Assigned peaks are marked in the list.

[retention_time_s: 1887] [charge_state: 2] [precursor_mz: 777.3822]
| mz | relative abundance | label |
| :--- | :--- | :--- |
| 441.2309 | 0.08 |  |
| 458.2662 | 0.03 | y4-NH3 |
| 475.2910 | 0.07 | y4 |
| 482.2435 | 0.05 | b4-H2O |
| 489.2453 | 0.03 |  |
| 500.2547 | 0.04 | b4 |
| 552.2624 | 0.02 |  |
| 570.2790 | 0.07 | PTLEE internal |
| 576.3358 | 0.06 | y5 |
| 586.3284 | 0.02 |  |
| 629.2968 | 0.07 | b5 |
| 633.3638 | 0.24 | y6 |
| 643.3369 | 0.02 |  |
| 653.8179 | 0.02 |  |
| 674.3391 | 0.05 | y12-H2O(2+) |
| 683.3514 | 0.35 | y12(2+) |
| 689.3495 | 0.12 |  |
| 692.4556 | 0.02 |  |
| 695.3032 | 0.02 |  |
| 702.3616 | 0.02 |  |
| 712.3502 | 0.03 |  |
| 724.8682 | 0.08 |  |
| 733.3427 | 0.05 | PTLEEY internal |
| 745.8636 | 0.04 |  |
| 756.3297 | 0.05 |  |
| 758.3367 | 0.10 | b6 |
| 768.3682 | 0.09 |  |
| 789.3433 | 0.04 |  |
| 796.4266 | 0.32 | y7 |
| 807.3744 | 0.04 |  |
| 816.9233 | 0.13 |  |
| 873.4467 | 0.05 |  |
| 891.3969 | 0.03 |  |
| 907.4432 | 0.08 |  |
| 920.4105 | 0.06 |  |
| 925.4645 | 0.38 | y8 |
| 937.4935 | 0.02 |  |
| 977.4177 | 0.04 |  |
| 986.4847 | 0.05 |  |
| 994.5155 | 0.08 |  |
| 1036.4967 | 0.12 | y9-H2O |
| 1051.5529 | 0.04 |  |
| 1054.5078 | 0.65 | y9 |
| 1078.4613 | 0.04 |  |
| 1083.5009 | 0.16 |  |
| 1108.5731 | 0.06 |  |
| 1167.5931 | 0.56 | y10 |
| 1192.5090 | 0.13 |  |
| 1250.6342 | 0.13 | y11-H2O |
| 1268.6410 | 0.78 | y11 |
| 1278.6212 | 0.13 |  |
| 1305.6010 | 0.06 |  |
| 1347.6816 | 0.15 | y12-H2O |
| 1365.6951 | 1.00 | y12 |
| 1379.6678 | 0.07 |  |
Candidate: (+57.02)-MPTLEEYGTNLTK - tentative, 55%; else M(+57.02)PTLEEYGTNLTK - speculative, 35%
The fragments leave the site open.

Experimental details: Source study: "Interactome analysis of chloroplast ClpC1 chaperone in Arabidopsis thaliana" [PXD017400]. Sample from Arabidopsis thaliana. Recorded for this sample: material: rosette leaf, StrepTactin affinity eluate. The protease used was trypsin. Instrument of acquisition: Q Exactive.